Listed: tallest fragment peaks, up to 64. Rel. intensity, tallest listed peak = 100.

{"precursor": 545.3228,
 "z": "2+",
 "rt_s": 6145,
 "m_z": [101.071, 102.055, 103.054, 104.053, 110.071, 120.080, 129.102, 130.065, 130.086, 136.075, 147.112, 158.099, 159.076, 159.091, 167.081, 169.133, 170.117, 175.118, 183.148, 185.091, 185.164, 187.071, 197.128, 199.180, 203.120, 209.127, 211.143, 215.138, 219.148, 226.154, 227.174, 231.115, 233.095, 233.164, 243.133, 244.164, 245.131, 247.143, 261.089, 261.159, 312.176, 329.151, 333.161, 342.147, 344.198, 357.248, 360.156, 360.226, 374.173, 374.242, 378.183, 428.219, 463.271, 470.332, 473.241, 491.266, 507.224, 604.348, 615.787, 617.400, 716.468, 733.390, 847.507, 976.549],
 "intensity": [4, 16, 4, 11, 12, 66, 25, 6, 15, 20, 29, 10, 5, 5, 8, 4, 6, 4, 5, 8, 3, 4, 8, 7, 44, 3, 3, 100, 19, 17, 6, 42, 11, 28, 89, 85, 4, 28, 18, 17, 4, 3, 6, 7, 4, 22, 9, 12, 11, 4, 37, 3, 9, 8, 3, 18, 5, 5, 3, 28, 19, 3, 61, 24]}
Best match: IEMVFILPK (prob. 0.99)
Share of listed intensity explained: 86%; Bond coverage: 8 of 8; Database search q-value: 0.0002; Neutral mass: 1088.631 Da
Fragment ions: immonium E at 102.055 | immonium M at 104.053 | immonium F at 120.080 | y1-H2O at 129.102 | y1-NH3 at 130.086 | y1 at 147.112 | internal LP-CO at 183.148 | internal IL-CO at 199.180 | internal MV-CO at 203.120 | internal LP at 211.143 | a2 at 215.138 | internal VF-CO at 219.148 | y2-H2O at 226.154 | internal IL at 227.174 | internal MV at 231.115 | internal EM-CO at 233.095 | internal FI-CO at 233.164 | b2 at 243.133 | y2 at 244.164 | internal VF at 247.143 | internal EM at 261.089 | internal FI at 261.159 | internal EMV-H2O at 342.147 | y3 at 357.248 | internal EMV at 360.156 | internal VFI at 360.226 | b3 at 374.173 | internal FIL at 374.242 | internal MVF at 378.183 | y4 at 470.332 | b4 at 473.241 | internal MVFI at 491.266 | internal EMVF at 507.224 | y5 at 617.400 | y6 at 716.468 | b6 at 733.390 | y7 at 847.507 | y8 at 976.549

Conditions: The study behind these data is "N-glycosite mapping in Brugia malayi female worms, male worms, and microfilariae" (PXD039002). The sample material stems from Brugia malayi. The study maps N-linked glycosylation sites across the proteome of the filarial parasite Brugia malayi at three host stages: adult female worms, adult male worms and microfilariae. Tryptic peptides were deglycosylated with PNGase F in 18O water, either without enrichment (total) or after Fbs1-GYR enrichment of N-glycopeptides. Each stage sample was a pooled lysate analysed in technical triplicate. Experimental condition: material: microfilariae; time: microfilariae; treatment: PNGase F deglycosylation in 18O water; extract: total tryptic peptides (no enrichment). The peptides come from proteins digested with trypsin. Instrument used: Q Exactive. Fragmentation used: HCD.